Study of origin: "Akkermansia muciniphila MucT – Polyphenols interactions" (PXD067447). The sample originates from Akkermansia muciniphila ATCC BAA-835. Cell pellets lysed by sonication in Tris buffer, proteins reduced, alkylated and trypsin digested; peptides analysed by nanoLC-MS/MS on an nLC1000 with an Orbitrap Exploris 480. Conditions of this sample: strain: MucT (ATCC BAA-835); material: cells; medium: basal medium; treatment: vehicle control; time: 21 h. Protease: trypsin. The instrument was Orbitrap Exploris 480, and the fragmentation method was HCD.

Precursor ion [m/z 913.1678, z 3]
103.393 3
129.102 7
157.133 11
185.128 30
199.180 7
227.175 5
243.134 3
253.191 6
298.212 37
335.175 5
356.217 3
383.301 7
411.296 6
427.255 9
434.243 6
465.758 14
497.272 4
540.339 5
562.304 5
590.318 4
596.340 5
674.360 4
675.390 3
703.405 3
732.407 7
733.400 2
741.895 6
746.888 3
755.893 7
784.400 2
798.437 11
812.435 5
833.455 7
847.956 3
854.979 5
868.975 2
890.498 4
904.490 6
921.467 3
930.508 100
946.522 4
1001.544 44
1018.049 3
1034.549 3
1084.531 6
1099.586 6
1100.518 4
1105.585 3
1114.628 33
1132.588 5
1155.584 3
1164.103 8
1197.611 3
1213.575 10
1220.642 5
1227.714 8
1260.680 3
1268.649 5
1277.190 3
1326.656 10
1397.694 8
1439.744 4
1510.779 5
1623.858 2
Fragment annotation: [(335.175, "y3 +GMK"), (434.243, "y4 +V"), (562.304, "y5 +Q"), (675.390, "y6 +L"), (732.407, "y7 +G"), (833.455, "y8 +T"), (930.508, "y9 +P"), (465.758, "y9^2"), (1001.544, "y10 +A"), (1114.628, "y11 +L"), (1227.714, "y12 +I"), (1018.049, "y19^2"), (1099.586, "y20^2 +Y"), (1164.103, "y21^2 +E"), (1220.642, "y22^2 +I"), (1277.190, "y23^2 +L"), (185.128, "b2 +IA"), (298.212, "b3 +L"), (411.296, "b4 +I"), (540.339, "b5 +E"), (703.405, "b6 +Y"), (946.522, "b8 +KD"), (1132.588, "b10 +GE"), (1260.680, "b11 +K"), (674.360, "b12^2 +S"), (1510.779, "b13 +Y"), (755.893, "b13^2"), (1623.858, "b14 +I"), (812.435, "b14^2"), (868.975, "b15^2 +L"), (904.490, "b16^2 +A"), (129.102, "y1-H2O"), (1155.584, "y21-NH3^2"), (746.888, "b13-H2O^2"), (157.133, "a2"), (383.301, "a4"), (199.180, "internal LI-CO"), (227.175, "internal LI"), (243.134, "internal IE"), (356.217, "internal LIE"), (427.255, "internal ALIE"), (497.272, "internal PTGLQ"), (596.340, "internal PTGLQV")]
Best candidate: IALIEYKDGEKSYILAPTGLQVGMK
Estimated probability: 99%
Modifications: none
Calculated mass: 2736.4772 Da
Precursor mass error: +1.6 ppm
Share of listed intensity explained: 81%
Cleavages seen: 19 of 24
Protein: Large ribosomal subunit protein uL2 (rplB, B2UMT7)
Residues: 91-115
Precursor neutral mass: 2736.482 Da
Order taken from the database: I1-A2, K7-D8, G9-E10, G23-K25